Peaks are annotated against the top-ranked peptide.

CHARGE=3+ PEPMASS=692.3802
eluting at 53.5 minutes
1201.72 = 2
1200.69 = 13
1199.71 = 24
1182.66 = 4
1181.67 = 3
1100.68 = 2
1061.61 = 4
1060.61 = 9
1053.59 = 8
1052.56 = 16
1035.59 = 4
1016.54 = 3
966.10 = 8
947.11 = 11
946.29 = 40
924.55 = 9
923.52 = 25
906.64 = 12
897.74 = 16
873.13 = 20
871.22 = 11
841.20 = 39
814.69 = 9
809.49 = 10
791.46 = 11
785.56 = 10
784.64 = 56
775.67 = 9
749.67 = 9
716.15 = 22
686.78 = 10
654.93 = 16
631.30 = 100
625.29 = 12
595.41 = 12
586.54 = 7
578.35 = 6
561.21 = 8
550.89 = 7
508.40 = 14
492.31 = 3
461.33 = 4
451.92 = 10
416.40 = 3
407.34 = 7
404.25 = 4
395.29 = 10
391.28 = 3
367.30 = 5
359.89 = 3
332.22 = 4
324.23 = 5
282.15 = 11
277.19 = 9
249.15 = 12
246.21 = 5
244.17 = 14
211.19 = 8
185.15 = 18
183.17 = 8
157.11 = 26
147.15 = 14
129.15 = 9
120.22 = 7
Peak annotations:
- y1, 147.15
- y2, 246.21
- y4, 404.25
- y6, 578.35
- y9, 791.46
- y12, 1060.61
- y15++, 716.15
- y16++, 784.64
- y17++, 841.20
- y18++, 897.74
- y19++, 946.29
- y19+++, 631.30
- y20+++, 654.93
- b2, 185.15
- b3, 282.15
- b4, 395.29
- b8++, 451.92
- b15++, 749.67
- y1-H2O, 129.15
- y16-H2O++, 775.67
- b18-H2O++, 871.22
- a2, 157.11
- a4, 367.30
- b5 or b9++, 508.40
- b19-H2O++ or y10, 906.64
- precursor-H2O+++, 686.78
- y12 13C, 1061.61
Top hit: (+42.01)-AAPLLHTRLPGDAAASSSAVK
Conf.: 0.99
Alternatives: none in contention
Modified residues: acetylation on the N-terminus | Molecular formula: C90H151N27O29 | Mass error: +0.8 ppm | Explained intensity: 61% | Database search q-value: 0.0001 | Taxon: Homo sapiens | Residues the ladder does not order: T7-R8, P10-D12, S18-A19

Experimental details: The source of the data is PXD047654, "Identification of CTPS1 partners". The sample analysed here came from Homo sapiens. The digestion used trypsin. Spectra from Orbitrap Fusion, fragmentation method HCD. Fragment tolerance: 0.5 m/z.